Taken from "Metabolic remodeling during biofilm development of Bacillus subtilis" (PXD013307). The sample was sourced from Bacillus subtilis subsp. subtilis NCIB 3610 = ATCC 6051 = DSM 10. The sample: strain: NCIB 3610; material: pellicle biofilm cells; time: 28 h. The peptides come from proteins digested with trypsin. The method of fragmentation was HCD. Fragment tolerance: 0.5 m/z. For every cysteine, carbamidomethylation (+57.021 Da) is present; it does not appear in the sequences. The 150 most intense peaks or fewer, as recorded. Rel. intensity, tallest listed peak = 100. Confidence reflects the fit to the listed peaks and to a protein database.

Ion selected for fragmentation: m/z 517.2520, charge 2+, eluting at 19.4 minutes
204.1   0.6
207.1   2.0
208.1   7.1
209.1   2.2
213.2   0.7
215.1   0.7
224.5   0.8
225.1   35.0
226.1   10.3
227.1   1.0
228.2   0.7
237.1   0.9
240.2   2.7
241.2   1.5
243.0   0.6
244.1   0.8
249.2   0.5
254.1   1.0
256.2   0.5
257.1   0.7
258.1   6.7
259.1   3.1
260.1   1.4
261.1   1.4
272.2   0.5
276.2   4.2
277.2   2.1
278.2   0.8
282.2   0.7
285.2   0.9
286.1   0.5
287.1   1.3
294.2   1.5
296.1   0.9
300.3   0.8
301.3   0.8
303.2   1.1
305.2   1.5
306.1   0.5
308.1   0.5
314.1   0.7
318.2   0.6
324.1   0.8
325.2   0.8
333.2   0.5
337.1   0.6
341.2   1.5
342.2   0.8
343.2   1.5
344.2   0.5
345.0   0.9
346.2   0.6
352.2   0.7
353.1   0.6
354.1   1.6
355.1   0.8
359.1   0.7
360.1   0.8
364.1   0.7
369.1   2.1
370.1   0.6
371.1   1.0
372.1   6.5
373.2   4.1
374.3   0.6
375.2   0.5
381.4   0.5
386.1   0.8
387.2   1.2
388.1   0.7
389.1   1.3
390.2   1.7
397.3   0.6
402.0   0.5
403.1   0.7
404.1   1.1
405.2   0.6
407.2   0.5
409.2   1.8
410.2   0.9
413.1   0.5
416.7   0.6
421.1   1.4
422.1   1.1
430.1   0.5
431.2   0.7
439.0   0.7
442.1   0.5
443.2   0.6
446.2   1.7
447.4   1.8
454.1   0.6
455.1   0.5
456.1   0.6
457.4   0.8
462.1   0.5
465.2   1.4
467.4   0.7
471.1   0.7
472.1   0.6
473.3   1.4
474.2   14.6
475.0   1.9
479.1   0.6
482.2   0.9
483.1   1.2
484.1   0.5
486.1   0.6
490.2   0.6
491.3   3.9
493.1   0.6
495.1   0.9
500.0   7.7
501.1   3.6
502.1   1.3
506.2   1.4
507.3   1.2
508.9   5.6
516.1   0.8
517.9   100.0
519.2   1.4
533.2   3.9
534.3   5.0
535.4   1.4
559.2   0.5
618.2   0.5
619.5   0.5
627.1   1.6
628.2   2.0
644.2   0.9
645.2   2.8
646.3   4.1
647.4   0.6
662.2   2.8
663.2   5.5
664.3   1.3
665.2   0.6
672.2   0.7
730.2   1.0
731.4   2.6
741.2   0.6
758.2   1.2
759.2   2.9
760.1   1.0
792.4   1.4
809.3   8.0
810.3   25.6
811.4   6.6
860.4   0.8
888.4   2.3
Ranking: {"SHFESGIEK": 0.99}
Modifications: none
Molecular formula: C45H68N12O16
Theoretical neutral mass: 1032.4876 Da
Intensity explained: 20%
Bond coverage: 7 of 8
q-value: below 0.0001
From protein: Uncharacterized oxidoreductase YfjR (yfjR, O34969)
Residues the ladder does not order: E8-K9
Annotation: {"276.2": "y_2", "389.1": "y_3", "446.2": "y_4", "533.2": "y_5", "809.3": "y_7", "474.2": "y_8++", "225.1": "b_2", "372.1": "b_3", "758.2": "b_7", "354.1": "b_3-H2O", "483.1": "b_4-H2O"}